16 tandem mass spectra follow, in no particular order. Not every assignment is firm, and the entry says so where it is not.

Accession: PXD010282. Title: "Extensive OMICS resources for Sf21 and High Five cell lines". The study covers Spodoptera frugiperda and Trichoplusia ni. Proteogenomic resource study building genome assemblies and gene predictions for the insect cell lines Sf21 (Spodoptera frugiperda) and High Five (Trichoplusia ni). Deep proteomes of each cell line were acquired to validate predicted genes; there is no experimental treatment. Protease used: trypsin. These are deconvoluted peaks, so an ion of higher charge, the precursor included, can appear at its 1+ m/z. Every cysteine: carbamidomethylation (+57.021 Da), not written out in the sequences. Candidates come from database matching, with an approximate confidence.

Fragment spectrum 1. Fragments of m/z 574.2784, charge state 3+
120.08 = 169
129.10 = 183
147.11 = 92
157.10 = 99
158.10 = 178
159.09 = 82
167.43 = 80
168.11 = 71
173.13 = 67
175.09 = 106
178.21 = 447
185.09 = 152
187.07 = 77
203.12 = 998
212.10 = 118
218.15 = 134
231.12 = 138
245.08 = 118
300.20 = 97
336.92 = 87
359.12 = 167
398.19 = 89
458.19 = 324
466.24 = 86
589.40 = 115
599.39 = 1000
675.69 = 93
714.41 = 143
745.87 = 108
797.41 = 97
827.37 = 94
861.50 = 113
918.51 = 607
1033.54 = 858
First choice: MVDENVN[Deamidated]GFDPNIKK, fairly confident
Fragment matches:
120.08 immonium F
129.10 y1-H2O+
147.11 y1+
203.12 a2+
212.10 internal-PN
231.12 b2+
245.08 internal-DE
300.20 y5++
359.12 internal-DEN
458.19 internal-VDEN
599.39 y5+
714.41 y6+
745.87 y13++
861.50 y7+
918.51 y8+
1033.54 y9+

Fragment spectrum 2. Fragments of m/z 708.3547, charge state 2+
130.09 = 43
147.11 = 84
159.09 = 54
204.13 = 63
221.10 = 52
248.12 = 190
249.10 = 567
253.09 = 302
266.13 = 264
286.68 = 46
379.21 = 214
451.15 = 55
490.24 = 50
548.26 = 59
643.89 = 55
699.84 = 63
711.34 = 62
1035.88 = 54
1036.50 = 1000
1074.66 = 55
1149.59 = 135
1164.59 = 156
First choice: QHLPLDYSENAK picked at isotope +1, fairly confident
Fragment matches:
130.09 y1-NH3+
147.11 y1+
248.12 b2-H2O+
249.10 b2-NH3+
266.13 b2+
379.21 b3+
548.26 y5+
711.34 y6+
1036.50 y9+
1149.59 y10+

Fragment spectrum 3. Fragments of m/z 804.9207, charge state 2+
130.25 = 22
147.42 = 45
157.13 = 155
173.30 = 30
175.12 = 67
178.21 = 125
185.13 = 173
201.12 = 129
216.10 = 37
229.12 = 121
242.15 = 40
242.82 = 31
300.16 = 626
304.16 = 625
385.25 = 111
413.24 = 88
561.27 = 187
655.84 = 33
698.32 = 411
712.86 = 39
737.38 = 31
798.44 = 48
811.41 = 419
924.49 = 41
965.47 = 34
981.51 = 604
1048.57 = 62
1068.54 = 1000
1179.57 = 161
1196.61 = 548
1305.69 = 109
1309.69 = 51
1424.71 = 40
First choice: ALDLQSGILHAADER, confident
Fragment matches:
157.13 a2+
175.12 y1+
185.13 b2+
201.12 internal-LD-CO
216.10 internal-QS
229.12 internal-LD
242.15 internal-LQ
300.16 b3+
304.16 y2+
385.25 a4+
413.24 b4+
561.27 y5+
698.32 y6+
712.86 y13++
798.44 b8+
811.41 y7+
924.49 y8+
981.51 y9+
1048.57 b10+
1068.54 y10+
1179.57 y11-NH3+
1196.61 y11+
1305.69 b13+
1309.69 y12+
1424.71 y13+

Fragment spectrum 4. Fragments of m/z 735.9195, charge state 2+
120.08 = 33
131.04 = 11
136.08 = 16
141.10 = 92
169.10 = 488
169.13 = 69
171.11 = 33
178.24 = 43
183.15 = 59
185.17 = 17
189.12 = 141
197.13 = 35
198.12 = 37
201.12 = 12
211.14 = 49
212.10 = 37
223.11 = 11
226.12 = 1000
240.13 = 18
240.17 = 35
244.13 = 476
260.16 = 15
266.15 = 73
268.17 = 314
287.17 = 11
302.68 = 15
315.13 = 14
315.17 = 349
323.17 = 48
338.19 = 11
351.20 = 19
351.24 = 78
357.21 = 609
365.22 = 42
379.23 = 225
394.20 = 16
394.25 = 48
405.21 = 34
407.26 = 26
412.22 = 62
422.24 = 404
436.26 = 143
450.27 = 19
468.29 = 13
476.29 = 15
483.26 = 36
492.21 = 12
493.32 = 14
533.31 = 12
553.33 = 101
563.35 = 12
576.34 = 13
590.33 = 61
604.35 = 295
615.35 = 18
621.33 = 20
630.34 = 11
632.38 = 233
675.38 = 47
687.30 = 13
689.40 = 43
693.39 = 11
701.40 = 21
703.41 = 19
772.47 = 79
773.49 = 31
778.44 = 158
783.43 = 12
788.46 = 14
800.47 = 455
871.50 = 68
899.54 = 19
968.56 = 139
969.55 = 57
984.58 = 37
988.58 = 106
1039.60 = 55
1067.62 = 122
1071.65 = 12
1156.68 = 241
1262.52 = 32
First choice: [Carbamyl]-SLAPAPLPQPVPAVA, fairly confident
Fragment matches:
131.04 b1+
141.10 internal-AP-CO
169.10 internal-AP
169.13 internal-PV-CO
171.11 y2-H2O+
183.15 internal-PL-CO
189.12 y2+
197.13 internal-PV
211.14 internal-PL
226.12 b2-H2O+
240.13 internal-APA
244.13 b2+
260.16 y3+
266.15 internal-PAP
268.17 internal-VPA
287.17 a3+
315.17 b3+
323.17 internal-PQP
357.21 y4+
365.22 internal-PVPA
379.23 internal-PAPL
412.22 b4+
422.24 internal-PQPV
436.26 internal-PLPQ
483.26 b5+
533.31 internal-PLPQP
553.33 y6+
590.33 internal-PQPVPA
604.35 internal-PAPLPQ
632.38 internal-PLPQPV
675.38 b7-H2O+
693.39 b7+
778.44 y8+
988.58 y10+
1156.68 y12+

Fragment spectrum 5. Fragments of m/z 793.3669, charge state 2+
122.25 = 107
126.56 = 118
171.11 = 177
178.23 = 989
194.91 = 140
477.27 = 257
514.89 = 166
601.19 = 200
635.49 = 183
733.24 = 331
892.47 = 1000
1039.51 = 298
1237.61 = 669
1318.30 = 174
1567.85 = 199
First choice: MTDPTM[Oxidation]GSSALTQTK picked at isotope +1, fairly confident
Fragment matches:
477.27 y4+
892.47 y9+
1039.51 y10+
1237.61 y12+

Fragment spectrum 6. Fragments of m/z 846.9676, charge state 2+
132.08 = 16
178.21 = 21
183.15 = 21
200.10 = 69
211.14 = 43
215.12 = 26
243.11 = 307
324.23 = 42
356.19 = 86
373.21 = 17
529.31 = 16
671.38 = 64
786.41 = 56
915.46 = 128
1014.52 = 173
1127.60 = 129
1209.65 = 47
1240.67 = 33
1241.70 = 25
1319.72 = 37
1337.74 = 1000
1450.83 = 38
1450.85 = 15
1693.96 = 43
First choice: [Carbamyl]-AQLPLLVEDAARPEK, fairly confident
Fragment matches:
183.15 internal-LP-CO
211.14 internal-LP
215.12 a2+
243.11 b2+
324.23 internal-LPL
356.19 b3+
373.21 y3+
529.31 y4+
671.38 y6+
786.41 y7+
915.46 y8+
1014.52 y9+
1127.60 y10+
1319.72 y12-H2O+
1337.74 y12+
1450.83 y13+

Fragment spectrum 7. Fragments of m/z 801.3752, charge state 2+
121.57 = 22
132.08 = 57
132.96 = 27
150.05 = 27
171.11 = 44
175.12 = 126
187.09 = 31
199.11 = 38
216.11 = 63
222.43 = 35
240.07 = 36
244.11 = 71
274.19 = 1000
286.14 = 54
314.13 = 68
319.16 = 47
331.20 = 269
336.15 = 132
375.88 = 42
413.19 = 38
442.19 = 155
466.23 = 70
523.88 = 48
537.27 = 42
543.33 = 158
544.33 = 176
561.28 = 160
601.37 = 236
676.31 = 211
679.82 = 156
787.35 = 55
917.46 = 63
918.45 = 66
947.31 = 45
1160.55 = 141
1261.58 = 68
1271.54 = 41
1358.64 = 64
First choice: GWPTGADIQN[Deamidated]TEPSK, confident
Fragment matches:
216.11 a2+
244.11 b2+
314.13 internal-EPS
331.20 y3+
442.19 internal-PTGAD
561.28 y5+
676.31 y6+
679.82 y13++
787.35 y7-NH3+
917.46 y8+
1160.55 y11+
1261.58 y12+
1271.54 b12+
1358.64 y13+

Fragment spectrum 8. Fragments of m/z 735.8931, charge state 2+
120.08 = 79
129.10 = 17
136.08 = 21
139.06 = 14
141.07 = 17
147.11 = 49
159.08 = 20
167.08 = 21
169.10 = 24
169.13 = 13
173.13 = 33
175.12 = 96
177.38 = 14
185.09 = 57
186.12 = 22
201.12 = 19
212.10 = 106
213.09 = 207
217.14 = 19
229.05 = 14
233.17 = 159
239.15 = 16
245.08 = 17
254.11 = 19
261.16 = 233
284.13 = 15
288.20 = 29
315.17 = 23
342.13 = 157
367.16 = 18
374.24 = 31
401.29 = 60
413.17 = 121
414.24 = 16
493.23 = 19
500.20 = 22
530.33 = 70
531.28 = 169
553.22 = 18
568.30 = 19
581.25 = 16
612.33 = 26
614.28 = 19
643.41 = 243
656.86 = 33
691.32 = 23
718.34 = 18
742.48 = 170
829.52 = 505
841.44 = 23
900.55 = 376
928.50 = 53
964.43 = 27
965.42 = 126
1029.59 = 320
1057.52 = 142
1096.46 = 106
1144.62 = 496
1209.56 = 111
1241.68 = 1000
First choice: ASAPDEASVLELLR, confident
Fragment matches:
141.07 b2-H2O+
159.08 b2+
169.10 internal-AP
175.12 y1+
185.09 internal-PD-CO
212.10 b3-H2O+
213.09 internal-PD
245.08 internal-DE
284.13 internal-APD
288.20 y2+
342.13 internal-PDE
401.29 y3+
413.17 internal-APDE
500.20 internal-PDEAS
530.33 y4+
553.22 b6-H2O+
612.33 y11-H2O++
643.41 y5+
656.86 y12++
742.48 y6+
829.52 y7+
900.55 y8+
1029.59 y9+
1144.62 y10+
1241.68 y11+

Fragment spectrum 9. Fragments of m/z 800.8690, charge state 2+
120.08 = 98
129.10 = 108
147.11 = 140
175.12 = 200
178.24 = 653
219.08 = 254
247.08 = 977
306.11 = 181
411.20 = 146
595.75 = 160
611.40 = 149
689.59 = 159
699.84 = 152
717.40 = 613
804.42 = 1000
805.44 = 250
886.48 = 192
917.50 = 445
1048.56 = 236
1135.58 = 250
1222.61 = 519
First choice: MDMSSMLSPTQMLK picked at isotope +1, confident
Fragment matches:
129.10 y1-H2O+
147.11 y1+
219.08 a2+
247.08 b2+
306.11 internal-MSS
717.40 y6+
804.42 y7+
917.50 y8+
1048.56 y9+
1135.58 y10+
1222.61 y11+

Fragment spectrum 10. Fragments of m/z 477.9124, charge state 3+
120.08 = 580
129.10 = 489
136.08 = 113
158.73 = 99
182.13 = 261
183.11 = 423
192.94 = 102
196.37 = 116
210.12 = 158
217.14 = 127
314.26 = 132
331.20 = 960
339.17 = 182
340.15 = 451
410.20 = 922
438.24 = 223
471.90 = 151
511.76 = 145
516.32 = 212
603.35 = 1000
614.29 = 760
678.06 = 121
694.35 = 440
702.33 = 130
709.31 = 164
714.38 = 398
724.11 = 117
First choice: QVE[Dehydrated]AFGSQSGKPSK, leaning or QVEAFGS[Dehydrated]QSGKPSK, doubtful
The doubt is over which residue is modified.
Fragment matches (top candidate):
120.08 immonium F
129.10 y1-H2O+
210.12 b2-H2O+
331.20 y3+
339.17 b3+
410.20 b4+
438.24 y9++
471.90 p-H2O+++
511.76 y10++
516.32 y5+
603.35 y6+
614.29 b6+
714.38 y7-NH3+

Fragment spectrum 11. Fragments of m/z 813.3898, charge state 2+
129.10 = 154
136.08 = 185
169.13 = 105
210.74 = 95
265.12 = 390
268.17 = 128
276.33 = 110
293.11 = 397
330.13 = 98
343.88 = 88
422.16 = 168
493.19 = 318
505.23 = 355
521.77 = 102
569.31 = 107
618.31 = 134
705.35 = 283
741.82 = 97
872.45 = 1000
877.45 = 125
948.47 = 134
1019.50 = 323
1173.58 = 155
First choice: YEEAIAATASLGKGDE picked at isotope +1, confident
Fragment matches:
136.08 immonium Y
265.12 a2+
293.11 b2+
330.13 internal-EEA
422.16 b3+
493.19 b4+
505.23 y5+
618.31 y6+
705.35 y7+
948.47 y10+
1019.50 y11+

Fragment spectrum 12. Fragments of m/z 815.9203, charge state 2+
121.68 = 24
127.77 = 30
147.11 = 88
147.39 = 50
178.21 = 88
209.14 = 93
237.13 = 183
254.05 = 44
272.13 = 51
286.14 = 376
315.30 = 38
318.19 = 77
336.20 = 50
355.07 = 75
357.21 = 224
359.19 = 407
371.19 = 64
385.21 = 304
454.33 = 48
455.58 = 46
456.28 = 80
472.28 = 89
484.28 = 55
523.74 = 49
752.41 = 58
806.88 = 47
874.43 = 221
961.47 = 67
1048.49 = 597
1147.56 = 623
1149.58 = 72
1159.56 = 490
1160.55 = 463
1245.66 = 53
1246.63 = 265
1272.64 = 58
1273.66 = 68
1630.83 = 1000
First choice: LGDVVVSSPAPDLPDK plus a sodium ion in place of a proton (+21.982 Da), site not determined, fairly confident
Fragment matches:
147.11 y1+
272.13 internal-GDV
286.14 b3+
357.21 a4+
359.19 y3+
371.19 internal-GDVV
385.21 b4+
456.28 a5+
472.28 y4+
484.28 b5+
874.43 y8+
961.47 y9+
1048.49 y10+
1147.56 y11+
1159.56 b12+
1246.63 y12+
1272.64 b13+
1630.83 p+

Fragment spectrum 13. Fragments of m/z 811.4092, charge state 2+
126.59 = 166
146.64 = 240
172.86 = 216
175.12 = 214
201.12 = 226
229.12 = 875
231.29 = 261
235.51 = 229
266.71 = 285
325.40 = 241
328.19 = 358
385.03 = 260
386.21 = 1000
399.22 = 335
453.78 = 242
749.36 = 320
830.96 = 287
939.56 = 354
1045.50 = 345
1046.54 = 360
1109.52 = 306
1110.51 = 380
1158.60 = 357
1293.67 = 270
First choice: DLVALVNM[Oxidation]FSEPNR picked at isotope +1, confident
Fragment matches:
175.12 y1+
201.12 a2+
229.12 b2+
328.19 b3+
386.21 y3+
399.22 b4+
749.36 y6+
1045.50 y9-CH4SO+
1109.52 y9+

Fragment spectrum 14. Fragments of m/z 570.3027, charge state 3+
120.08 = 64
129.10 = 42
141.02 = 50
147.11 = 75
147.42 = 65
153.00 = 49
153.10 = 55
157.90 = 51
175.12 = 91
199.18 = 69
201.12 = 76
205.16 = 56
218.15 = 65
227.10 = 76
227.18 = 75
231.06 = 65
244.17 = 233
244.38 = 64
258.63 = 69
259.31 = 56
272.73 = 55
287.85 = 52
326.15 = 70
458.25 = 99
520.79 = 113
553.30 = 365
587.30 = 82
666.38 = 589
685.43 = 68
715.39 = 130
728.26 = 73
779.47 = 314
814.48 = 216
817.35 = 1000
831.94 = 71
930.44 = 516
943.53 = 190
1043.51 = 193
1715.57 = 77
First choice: RGMLEN[Deamidated]DLLLSTFAK, fairly confident
Fragment matches:
120.08 immonium F
129.10 y1-H2O+
147.11 y1+
199.18 internal-LL-CO
201.12 y2-NH3+
218.15 y2+
227.18 internal-LL
231.06 internal-N[Deamidated]D
458.25 b4+
553.30 y5+
587.30 b5+
666.38 y6+
779.47 y7+
817.35 b7+
930.44 b8+
1043.51 b9+

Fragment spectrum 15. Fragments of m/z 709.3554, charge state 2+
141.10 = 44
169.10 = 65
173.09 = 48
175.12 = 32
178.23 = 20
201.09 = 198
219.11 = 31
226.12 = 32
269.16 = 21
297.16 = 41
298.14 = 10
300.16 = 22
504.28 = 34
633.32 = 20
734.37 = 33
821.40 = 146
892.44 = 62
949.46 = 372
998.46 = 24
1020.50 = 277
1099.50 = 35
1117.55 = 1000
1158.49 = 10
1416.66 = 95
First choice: AEVPAGASTESLER picked at isotope +1, confident
Fragment matches:
141.10 internal-PA-CO
169.10 internal-PA
173.09 a2+
175.12 y1+
201.09 b2+
226.12 internal-PAG
297.16 internal-PAGA
300.16 b3+
504.28 y4+
633.32 y5+
734.37 y6+
821.40 y7+
892.44 y8+
949.46 y9+
1020.50 y10+
1117.55 y11+

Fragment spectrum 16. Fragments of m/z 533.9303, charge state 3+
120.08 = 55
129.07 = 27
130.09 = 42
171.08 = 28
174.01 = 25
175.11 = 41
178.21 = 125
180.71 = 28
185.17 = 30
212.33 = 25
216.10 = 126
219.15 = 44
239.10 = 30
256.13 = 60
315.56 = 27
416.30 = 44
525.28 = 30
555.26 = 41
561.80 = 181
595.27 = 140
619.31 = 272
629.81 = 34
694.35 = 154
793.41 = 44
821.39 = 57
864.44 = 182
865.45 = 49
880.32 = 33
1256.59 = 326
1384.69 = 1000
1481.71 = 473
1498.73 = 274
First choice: TNFN[Deamidated]ERYEELRK, fairly confident
Fragment matches:
120.08 immonium F
130.09 y1-NH3+
216.10 b2+
416.30 y3+
561.80 y8++
619.31 y9++
1384.69 y10+
1481.71 y11-NH3+
1498.73 y11+